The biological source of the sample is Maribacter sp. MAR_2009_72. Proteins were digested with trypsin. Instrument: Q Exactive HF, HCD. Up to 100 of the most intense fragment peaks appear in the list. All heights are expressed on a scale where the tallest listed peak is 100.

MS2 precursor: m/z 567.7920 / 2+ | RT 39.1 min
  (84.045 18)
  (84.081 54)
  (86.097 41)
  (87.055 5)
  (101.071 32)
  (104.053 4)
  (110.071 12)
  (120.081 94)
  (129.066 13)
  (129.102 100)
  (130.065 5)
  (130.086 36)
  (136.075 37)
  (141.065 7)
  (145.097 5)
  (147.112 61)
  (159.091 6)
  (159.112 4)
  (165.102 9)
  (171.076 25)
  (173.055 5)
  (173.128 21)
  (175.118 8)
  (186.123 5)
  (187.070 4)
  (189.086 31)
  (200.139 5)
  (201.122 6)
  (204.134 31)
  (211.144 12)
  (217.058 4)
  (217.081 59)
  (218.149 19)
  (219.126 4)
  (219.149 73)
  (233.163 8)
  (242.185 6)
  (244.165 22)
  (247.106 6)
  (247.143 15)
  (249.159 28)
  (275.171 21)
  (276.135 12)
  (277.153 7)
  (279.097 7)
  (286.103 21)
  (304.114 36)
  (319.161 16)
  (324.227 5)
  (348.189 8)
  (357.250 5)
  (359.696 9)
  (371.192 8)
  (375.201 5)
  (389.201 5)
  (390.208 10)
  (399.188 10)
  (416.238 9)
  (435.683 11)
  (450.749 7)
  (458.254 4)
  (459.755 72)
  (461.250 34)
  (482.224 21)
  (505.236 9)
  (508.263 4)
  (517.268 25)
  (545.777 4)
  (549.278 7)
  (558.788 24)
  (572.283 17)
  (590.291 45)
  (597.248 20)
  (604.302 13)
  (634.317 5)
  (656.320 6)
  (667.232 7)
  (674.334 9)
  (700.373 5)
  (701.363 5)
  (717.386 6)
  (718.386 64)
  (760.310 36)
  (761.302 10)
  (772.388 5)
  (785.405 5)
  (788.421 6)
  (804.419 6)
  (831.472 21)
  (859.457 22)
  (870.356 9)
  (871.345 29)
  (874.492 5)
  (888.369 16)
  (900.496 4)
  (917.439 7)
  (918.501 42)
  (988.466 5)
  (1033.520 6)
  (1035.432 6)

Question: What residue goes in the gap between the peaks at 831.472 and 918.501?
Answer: Between the peaks lies a gap of 87.029, matching serine (S), for which the residue mass is 87.032.

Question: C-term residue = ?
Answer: Lysine, K.

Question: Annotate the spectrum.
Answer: 84.05 -> immonium E-H2O, 84.08 -> immonium K-NH3, 86.10 -> immonium L/I, 101.07 -> internal-GA-CO, 129.07 -> internal-GA, 129.10 -> y1-H2O, 130.09 -> y1-NH3, 147.11 -> y1, 159.09 -> immonium W, 189.09 -> a2, 200.14 -> y2-H2O, 201.12 -> y2-NH3, 217.08 -> b2, 218.15 -> y2, 242.19 -> internal-LK, 275.17 -> y3, 286.10 -> b3-H2O, 304.11 -> b3, 359.70 -> y6++, 399.19 -> b4-H2O, 416.24 -> y7++, 450.75 -> y8-H2O++, 459.76 -> y8++, 461.25 -> y4, 508.26 -> y9-H2O++, 517.27 -> y9++, 558.79 -> precursor-H2O++, 572.28 -> y5-H2O, 590.29 -> y5, 656.32 -> b6-H2O, 674.33 -> b6, 700.37 -> y6-H2O, 701.36 -> y6-NH3, 718.39 -> y6, 831.47 -> y7, 900.50 -> y8-H2O, 917.44 -> b8, 918.50 -> y8, 988.47 -> b9, 1033.52 -> y9

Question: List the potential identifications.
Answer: TDSLKEWGAK, probability 99%